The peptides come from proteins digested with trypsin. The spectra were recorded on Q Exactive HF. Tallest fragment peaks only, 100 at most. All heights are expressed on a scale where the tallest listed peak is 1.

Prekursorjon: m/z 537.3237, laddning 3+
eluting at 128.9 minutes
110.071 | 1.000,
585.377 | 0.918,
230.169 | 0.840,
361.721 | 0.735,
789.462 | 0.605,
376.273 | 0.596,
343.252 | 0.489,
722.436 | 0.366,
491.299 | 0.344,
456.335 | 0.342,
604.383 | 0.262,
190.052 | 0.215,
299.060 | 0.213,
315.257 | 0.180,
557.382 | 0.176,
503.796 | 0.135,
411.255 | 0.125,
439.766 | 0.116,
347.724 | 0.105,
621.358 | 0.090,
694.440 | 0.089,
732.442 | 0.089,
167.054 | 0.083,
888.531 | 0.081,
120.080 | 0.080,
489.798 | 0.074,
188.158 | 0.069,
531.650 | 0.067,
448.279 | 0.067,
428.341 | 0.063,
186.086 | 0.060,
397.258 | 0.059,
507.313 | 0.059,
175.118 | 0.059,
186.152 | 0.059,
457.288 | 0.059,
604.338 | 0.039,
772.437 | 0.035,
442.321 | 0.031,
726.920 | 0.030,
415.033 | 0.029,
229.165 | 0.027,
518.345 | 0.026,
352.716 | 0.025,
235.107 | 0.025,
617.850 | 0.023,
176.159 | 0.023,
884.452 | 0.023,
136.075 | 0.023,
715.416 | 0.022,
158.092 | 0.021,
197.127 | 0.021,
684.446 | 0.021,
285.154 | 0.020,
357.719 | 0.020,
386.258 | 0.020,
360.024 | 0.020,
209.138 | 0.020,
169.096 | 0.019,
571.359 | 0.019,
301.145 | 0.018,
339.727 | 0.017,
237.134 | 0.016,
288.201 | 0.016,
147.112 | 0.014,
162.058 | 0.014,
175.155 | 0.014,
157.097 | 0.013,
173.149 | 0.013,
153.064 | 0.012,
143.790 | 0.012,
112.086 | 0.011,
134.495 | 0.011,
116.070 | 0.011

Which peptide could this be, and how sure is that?
* [TMT6plex]-LLEHVGQLDK[TMT6plex] | 0.99

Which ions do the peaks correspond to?
* 376.273 = y1 +K[TMT6plex]
* 491.299 = y2 +D
* 604.383 = y3 +L
* 732.442 = y4 +Q
* 789.462 = y5 +G
* 888.531 = y6 +V
* 343.252 = b1 +[TMT6plex]-L
* 456.335 = b2 +L
* 585.377 = b3 +E
* 722.436 = b4 +H
* 361.721 = b4^2
* 411.255 = b5^2 +V
* 439.766 = b6^2 +G
* 503.796 = b7^2 +Q
* 617.850 = b9^2 +LD
* 715.416 = y4-NH3
* 357.719 = y4-H2O^2
* 772.437 = y5-NH3
* 352.716 = b4-H2O^2
* 315.257 = a1
* 428.341 = a2
* 557.382 = a3
* 694.440 = a4
* 531.650 = prec-NH3^3
* 157.097 = int. VG
* 158.092 = int. GQ-CO
* 186.086 = int. GQ
* 209.138 = int. HV-CO
* 237.134 = int. HV
* 285.154 = int. VGQ
* 110.071 = immonium H
* 230.169 = whole tag